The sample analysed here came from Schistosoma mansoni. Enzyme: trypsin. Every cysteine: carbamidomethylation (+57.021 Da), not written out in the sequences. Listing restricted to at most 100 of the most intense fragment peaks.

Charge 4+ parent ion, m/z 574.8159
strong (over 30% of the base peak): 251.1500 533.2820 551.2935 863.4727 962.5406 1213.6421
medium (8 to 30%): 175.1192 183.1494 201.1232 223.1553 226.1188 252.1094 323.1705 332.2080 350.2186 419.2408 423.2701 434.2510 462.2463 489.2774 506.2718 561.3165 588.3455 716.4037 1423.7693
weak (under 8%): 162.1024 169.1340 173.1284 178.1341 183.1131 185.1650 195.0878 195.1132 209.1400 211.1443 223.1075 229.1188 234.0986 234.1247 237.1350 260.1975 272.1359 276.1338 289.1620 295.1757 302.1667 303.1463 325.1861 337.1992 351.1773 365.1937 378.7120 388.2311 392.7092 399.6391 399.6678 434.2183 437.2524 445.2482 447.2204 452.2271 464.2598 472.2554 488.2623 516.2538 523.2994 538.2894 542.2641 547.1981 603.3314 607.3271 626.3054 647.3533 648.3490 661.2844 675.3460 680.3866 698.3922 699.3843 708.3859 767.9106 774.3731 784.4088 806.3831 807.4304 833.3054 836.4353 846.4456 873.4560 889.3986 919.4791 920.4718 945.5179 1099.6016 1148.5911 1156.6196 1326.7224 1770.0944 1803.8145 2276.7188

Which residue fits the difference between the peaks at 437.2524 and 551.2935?
The residue mass of asparagine (N) is 114.0429, which matches the gap of 114.0411.

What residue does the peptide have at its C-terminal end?
R, that is, arginine.

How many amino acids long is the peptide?
A total of 21 residues.

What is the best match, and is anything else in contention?
HLVSNPPQPIGGHVFQVTVNR, probability 99%

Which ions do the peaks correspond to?
int. VT-CO (173.1284); y1 (175.1192); int. VT-H2O (183.1131); int. PI-CO (183.1494); int. GH (195.0878); int. PP (195.1132); int. VT (201.1232); int. HV-CO (209.1400); int. PI (211.1443); a2 (223.1553); int. PQ (226.1188); int. HV (237.1350); b2 (251.1500); int. GGH (252.1094); y2-NH3 (272.1359); int. FQ (276.1338); y2 (289.1620); int. PPQ (323.1705); int. PIGG (325.1861); b3-H2O (332.2080); b3 (350.2186); int. GGHV (351.1773); int. IGGH (365.1937); y3 (388.2311); b4-H2O (419.2408); b4 (437.2524); int. PIGGH (462.2463); y4-NH3 (472.2554); y4 (489.2774); a5 (523.2994); b5-H2O (533.2820); b5 (551.2935); int. PIGGHV (561.3165); y5 (588.3455); y11++ (607.3271); b6 (648.3490); y6-H2O (698.3922); y6-NH3 (699.3843); b14-H2O++ (708.3859); y6 (716.4037); y14-NH3++ (767.9106); y7-NH3 (846.4456); y7 (863.4727); b8 (873.4560); y8-NH3 (945.5179); y8 (962.5406); y9 (1099.6016); y10 (1156.6196); y11 (1213.6421); y12 (1326.7224); y13 (1423.7693)